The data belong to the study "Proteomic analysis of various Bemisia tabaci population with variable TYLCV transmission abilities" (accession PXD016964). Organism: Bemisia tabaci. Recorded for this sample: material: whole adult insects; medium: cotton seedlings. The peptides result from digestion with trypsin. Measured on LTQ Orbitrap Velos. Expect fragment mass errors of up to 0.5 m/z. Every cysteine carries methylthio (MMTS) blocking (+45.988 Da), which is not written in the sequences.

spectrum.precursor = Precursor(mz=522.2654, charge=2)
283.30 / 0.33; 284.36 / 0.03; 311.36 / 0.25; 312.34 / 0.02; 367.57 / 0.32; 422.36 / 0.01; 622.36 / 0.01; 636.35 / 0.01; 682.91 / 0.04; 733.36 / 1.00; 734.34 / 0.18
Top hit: FYPLTGMSK
Match confidence: high, 90%
Close rivals: none found
Mods: none
Monoisotopic mass: 1042.5158 Da
Precursor mass error: +0.5 ppm
Explained intensity: 96%
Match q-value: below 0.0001
Observed mass: 1042.516 Da
Order taken from the database: F1-Y2, L4-T5, G6-K9
Peak labels:
| m/z | ion |
|---|---|
| 636.35 | y6 |
| 733.36 | y7 |
| 367.57 | y7++ |
| 311.36 | b2 |
| 622.36 | b5 |
| 283.30 | a2 |
| 734.34 | y7 13C |